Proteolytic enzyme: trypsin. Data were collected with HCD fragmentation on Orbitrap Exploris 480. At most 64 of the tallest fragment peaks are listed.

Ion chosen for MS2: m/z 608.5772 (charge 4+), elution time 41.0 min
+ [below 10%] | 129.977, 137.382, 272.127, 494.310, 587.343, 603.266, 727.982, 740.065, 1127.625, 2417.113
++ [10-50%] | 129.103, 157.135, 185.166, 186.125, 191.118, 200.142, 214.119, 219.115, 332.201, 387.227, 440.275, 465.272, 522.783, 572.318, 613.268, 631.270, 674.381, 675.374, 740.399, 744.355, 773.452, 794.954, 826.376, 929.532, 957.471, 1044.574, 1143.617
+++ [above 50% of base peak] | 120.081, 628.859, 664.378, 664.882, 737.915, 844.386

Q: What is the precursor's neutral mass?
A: 2430.280 Da, from (m/z − 1.00728) × 4.

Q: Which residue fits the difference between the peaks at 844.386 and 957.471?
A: The gap is 113.085, which matches leucine or isoleucine (L/I), residue mass 113.084.

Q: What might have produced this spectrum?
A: NVGKGGDDTLFALVDGVVSFHRK (prob. 99%)

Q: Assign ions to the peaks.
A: imm F 120.081, y1-H2O 129.103, a2 186.125, b4-H2O^2 191.118, b2 214.119, int(FA) 219.115, int(VDG) 272.127, int(LFA) 332.201, y6^2 387.227, y3 440.275, y8^2 465.272, y9^2 522.783, y10^2 572.318, y4 587.343, y11^2 628.859, y12^2 664.378, y12^2 iso1 664.882, y5 674.381, y13^2 737.915, y21^3 740.065, y21^3 iso1 740.399, y6 773.452, b9-H2O 826.376, b9 844.386, y8 929.532, b10 957.471, y9 1044.574, y10 1143.617

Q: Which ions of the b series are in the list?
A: b2, b9 and b10.

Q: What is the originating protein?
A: Large ribosomal subunit protein bL27 (rpmA, A0A1M6FIC6, Desulfofundulus thermosubterraneus), residues 50 to 72.

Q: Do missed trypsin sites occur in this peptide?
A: The chain stayed uncut after K4 and R22, which makes 2.

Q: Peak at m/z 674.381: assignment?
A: The annotation at m/z 674.381 is y5, which stands for the last 5 residues (SFHRK), charge 1+.